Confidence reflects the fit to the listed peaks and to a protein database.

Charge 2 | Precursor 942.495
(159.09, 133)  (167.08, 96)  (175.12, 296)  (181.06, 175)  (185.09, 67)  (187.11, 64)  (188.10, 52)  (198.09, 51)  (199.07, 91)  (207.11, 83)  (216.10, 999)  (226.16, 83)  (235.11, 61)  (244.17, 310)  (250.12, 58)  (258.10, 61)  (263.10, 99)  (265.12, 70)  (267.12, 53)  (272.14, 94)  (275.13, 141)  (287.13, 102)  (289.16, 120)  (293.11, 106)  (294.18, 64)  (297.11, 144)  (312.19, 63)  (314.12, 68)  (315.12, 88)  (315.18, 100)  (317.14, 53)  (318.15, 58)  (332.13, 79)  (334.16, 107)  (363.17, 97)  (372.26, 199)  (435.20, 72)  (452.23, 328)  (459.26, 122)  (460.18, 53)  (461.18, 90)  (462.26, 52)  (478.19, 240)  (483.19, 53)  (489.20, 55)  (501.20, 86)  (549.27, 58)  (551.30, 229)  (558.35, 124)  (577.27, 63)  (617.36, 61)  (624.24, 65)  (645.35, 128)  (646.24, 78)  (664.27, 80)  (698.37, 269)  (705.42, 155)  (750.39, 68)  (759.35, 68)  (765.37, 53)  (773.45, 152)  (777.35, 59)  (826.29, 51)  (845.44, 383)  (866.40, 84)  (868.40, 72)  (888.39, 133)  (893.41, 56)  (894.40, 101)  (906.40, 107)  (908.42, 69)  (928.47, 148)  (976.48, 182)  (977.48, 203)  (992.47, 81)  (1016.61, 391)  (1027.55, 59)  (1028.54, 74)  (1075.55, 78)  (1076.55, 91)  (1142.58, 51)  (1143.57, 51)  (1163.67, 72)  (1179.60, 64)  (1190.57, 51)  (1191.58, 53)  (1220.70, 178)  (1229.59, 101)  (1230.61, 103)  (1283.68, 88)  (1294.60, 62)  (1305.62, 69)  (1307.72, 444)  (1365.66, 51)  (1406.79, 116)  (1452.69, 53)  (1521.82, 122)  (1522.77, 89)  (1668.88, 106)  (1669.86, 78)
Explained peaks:
244.17 y(2) +PK
372.26 y(3) +K
558.35 y(4) +W
705.42 y(5) +F
1016.61 y(8) +PTI
1163.67 y(9) +F
1220.70 y(10) +G
1307.72 y(11) +S
1406.79 y(12) +V
1521.82 y(13) +D
1668.88 y(14) +F
216.10 b(2) +SQ
363.17 b(3) +F
478.19 b(4) +D
577.27 b(5) +V
868.40 b(8) +SGF
226.16 y(2)-H2O
198.09 b(2)-H2O
199.07 b(2)-NH3
460.18 b(4)-H2O
461.18 b(4)-NH3
188.10 a(2)
549.27 a(5)
294.18 int PTI-H2O
312.19 int PTI
459.26 int FPTI
645.35 int PTIFW
159.09 immonium W
Possible identities:
#1 SQFDVSGFPTIFWKPK (99%)
Elemental formula: C92H130N20O23
Calculated monoisotopic mass: 1882.9618 Da
Matched intensity: 40%
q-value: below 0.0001
Protein match: Protein disulfide-isomerase (erp57, Q587N3)

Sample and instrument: The biological source of the sample is Bombyx mori. Sample conditions: material: whole animal; time: egg, freshly laid (white); stage: egg. The digesting enzyme was trypsin. The spectra come from Orbitrap Exploris 480, and fragmentation was by HCD.